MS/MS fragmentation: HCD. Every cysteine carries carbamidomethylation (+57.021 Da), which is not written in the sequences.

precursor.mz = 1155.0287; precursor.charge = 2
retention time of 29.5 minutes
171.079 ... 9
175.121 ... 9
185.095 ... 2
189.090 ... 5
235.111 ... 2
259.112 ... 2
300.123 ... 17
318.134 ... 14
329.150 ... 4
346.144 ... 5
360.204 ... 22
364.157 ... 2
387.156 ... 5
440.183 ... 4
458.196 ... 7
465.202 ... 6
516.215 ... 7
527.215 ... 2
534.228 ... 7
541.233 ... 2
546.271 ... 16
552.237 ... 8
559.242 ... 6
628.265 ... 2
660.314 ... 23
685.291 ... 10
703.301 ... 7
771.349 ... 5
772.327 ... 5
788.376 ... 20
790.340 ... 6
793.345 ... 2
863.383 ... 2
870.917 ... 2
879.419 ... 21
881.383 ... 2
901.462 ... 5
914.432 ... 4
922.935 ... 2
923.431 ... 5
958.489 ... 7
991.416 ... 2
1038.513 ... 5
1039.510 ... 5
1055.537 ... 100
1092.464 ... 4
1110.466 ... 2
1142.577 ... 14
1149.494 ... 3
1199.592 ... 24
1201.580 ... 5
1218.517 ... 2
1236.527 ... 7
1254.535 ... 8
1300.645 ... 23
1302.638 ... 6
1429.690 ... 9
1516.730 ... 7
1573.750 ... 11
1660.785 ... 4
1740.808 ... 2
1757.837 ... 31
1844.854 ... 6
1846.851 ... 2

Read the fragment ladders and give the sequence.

Taking the precursor at m/z 1155.0287 with its charge of 2+, we get a neutral mass of 2308.043 Da.

y series, read from the C-terminus, starting from water plus a proton (19.018):
y1 175.121: +156.103 = R
y3 360.204: +185.083 = a gap, perhaps A + N, or G + Q
y? 546.271: +186.067 = a gap, perhaps W, or A + D, or E + G
y? 660.314: +114.043 = N
y? 788.376: +128.062 = Q
y? 901.462: +113.086 = L/I
y? 958.489: +57.027 = G
y? 1055.537: +97.048 = P
y? 1142.577: +87.040 = S
y? 1199.592: +57.015 = G
y? 1300.645: +101.053 = T
y? 1429.690: +129.045 = E
y? 1516.730: +87.040 = S
y? 1573.750: +57.020 = G
y? 1660.785: +87.035 = S
y? 1757.837: +97.052 = P
y? 1844.854: +87.017 = S
Delta (MH+ - last y): 464.20 = a gap (residues unknown)

b-ion ladder, read starting at the N-terminus, from a single proton (1.007):
b2 189.090: +188.083 = a gap, perhaps S + T
b3 318.134: +129.044 = E
b4 465.202: +147.068 = F
b5 552.237: +87.035 = S
b? 793.345: +241.108 = a gap (residues unknown)
b? 1110.466: +317.121 = a gap, perhaps M + W
b? 1254.535: +144.069 = a gap, perhaps G + S

Together the steps give [gap 188.083]EFSPSGSETGSPGLQN[gap 186.067][gap 185.083]R, with each open stretch written as its mass. Read L as L or I.

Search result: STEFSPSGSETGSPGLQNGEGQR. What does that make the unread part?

188.083 Da is ST, whose residues add up to 188.080.
186.067 Da is GE, whose residues add up to 186.064.
185.083 Da is GQ, whose residues add up to 185.080.
The whole peptide comes to 2308.020 Da, against 2308.043 measured.

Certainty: secure, 99%
Peak identities: b(2)-H2O+ = 171.08, y(1)+ = 175.12, int. SP = 185.10, b(2)+ = 189.09, int. FS = 235.11, b(3)-H2O+ = 300.12, b(3)+ = 318.13, int. SPSG = 329.15, int. EFS-H2O = 346.14, y(3)+ = 360.20, int. EFS = 364.16, int. PSGSE = 458.20, b(4)+ = 465.20, b(5)-H2O+ = 534.23, y(5)+ = 546.27, b(5)+ = 552.24, int. PSGSET = 559.24, y(6)+ = 660.31, y(7)-NH3+ = 771.35, y(7)+ = 788.38, b(8)+ = 793.35, y(18)++ = 879.42, y(8)+ = 901.46, y(19)-NH3++ = 914.43, y(19)++ = 922.94, y(19)++ isotope = 923.43, y(9)+ = 958.49, b(10)-H2O+ = 991.42, y(10)-NH3+ = 1038.51, y(10)-NH3+ isotope = 1039.51, y(10)+ = 1055.54, b(11)-H2O+ = 1092.46, b(11)+ = 1110.47, y(11)+ = 1142.58, b(12)-H2O+ = 1149.49, y(12)+ = 1199.59, b(13)-H2O+ = 1236.53, b(13)+ = 1254.54, y(13)+ = 1300.65, y(14)+ = 1429.69, y(15)+ = 1516.73, y(16)+ = 1573.75, y(17)+ = 1660.79, y(18)-NH3+ = 1740.81, y(18)+ = 1757.84, y(19)+ = 1844.85